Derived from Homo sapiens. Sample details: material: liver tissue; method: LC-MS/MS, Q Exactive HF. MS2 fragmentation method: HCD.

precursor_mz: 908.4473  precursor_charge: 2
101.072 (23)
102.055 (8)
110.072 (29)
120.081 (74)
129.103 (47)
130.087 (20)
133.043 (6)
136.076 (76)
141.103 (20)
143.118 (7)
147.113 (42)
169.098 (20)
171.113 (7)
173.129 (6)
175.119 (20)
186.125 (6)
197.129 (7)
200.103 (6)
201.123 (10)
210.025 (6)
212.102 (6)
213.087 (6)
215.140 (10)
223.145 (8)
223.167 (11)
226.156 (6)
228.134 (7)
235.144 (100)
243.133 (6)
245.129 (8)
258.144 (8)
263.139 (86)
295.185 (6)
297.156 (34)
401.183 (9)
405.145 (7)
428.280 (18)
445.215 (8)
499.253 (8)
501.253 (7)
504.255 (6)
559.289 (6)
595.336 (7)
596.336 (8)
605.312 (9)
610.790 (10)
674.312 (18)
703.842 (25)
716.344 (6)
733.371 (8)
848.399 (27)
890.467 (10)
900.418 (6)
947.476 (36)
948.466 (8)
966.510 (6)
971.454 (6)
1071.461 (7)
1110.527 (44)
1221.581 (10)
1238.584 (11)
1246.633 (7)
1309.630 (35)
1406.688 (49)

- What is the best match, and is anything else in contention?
  VYFPAQYVDQTDLEK (prob. 0.99)

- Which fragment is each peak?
  101.072 imm. Q, 102.055 imm. E, 120.081 imm. F, 129.103 y1-H2O, 130.087 y1-NH3, 136.076 imm. Y, 141.103 internal-PA-CO, 147.113 y1, 169.098 internal-PA, 200.103 internal-AQ, 215.140 internal-LE-CO, 235.144 a2, 243.133 internal-LE, 245.129 b2-H2O, 258.144 y2-H2O, 263.139 b2, 297.156 internal-PAQ, 559.289 internal-PAQYV, 605.312 y5, 610.790 y10-H2O++, 674.312 internal-PAQYVD, 703.842 y12++, 716.344 y6-NH3, 733.371 y6, 848.399 y7, 947.476 y8, 1110.527 y9, 1238.584 y10, 1309.630 y11, 1406.688 y12

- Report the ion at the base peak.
  The peak at m/z 235.144 comes from a2, that is, the first 2 residues (VY), charge 1+, minus CO.

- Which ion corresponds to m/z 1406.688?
  Peak m/z 1406.688 -> y12: the last 12 residues (PAQYVDQTDLEK), charge 1+.